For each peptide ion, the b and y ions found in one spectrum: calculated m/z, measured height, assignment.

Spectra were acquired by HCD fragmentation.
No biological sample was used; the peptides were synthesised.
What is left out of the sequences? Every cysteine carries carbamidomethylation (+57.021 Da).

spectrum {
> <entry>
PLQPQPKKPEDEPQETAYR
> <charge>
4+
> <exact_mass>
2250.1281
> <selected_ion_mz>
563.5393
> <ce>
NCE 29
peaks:
175.119(28) y1+
211.144(30) b2+
255.637(7) y4++
338.182(13) y2+
339.203(72) b3+
409.219(35) y3+
420.231(17) b11+++
432.714(128) y7++
463.245(22) b12+++
488.232(11) y12+++
495.596(40) b13+++
510.267(82) y4+
538.282(60) b14+++
563.281(999) y14+++
581.297(24) b15+++
629.843(23) b11++
638.318(34) y16+++
638.658(11) b17+++
639.310(109) y5+
681.004(13) y17+++
694.364(51) b12++
718.699(21) y18+++
731.844(12) y12++
767.368(47) y6+
806.920(19) b14++
844.418(17) y14++
864.421(30) y7+
}

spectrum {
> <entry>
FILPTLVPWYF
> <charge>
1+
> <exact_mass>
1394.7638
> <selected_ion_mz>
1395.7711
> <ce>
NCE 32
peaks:
261.160(894) b2+
329.150(460) y2+
374.244(463) b3+
515.229(208) y3+
572.344(639) b5+
612.282(999) y4+
685.428(328) b6+
711.350(273) y5+
}

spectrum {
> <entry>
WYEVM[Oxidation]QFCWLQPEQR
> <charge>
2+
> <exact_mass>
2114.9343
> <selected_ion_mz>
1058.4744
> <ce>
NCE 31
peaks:
175.119(77) y1+
303.178(174) y2+
350.150(156) b2+
432.220(19) y3+
479.193(200) b3+
529.273(999) y4+
578.261(35) b4+
657.331(272) y5+
725.296(22) b5+
770.416(161) y6+
853.355(17) b6+
956.495(157) y7+
1000.423(19) b7+
1116.526(229) y8+
1160.454(8) b8+
1263.594(156) y9+
1391.652(105) y10+
1538.688(51) y11+
1637.756(12) y12+
1766.799(6) y13+
}

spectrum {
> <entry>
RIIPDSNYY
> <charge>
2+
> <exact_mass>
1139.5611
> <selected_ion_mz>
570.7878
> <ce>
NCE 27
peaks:
182.081(237) y1+
270.192(24) b2+
298.182(11) b5++
341.698(9) b6++
345.145(127) y2+
383.277(578) b3+
398.719(5) b7++
480.251(89) b8++
480.329(5) b4+
595.356(132) b5+
682.388(103) b6+
758.299(98) y6+
796.431(999) b7+
959.495(326) b8+
}

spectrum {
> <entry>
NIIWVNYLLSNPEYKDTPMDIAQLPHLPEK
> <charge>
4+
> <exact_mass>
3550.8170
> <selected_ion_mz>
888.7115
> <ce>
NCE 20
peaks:
147.113(30) y1+
228.134(999) b2+
341.218(603) b3+
373.208(167) y3+
486.292(29) y4+
527.298(193) b4+
573.338(37) y10++
626.366(116) b5+
720.404(235) y6+
741.377(83) y19+++
744.898(147) y13++
779.391(103) y20+++
795.421(52) y14++
808.402(110) y21+++
833.488(54) y7+
846.097(130) y22+++
883.791(198) y23+++
903.472(32) b7+
916.982(31) y16++
938.146(105) y24+++
961.547(83) y8+
976.160(399) y25+++
998.514(40) y17++
1009.183(430) y26+++
1016.556(29) b8+
1032.584(104) y9+
1071.209(904) y27+++
1108.904(973) y28+++
1111.562(139) y19++
1168.583(29) y20++
1212.099(98) y21++
1216.672(25) b10+
1268.641(88) y22++
1463.736(21) y25++
1488.788(24) y13+
}

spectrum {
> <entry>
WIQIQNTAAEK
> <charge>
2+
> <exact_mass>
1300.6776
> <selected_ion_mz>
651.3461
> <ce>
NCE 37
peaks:
147.113(421) y1+
276.155(305) y2+
300.171(732) b2+
347.193(587) y3+
418.230(618) y4+
428.229(490) b3+
519.277(583) y5+
541.313(28) b4+
633.320(815) y6+
761.379(773) y7+
874.463(999) y8+
884.462(37) b7+
1002.521(729) y9+
1115.605(224) y10+
}

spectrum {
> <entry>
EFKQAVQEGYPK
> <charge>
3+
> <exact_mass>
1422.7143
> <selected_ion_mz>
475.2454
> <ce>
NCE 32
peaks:
147.113(89) y1+
244.166(999) y2+
302.658(4) b5++
361.179(14) y6++
405.213(5) b3+
407.229(61) y3+
464.250(250) y4+
533.272(29) b4+
574.309(44) y10++
593.293(299) y5+
604.309(122) b5+
721.352(305) y6+
820.420(22) y7+
891.457(25) y8+
1019.516(20) y9+
}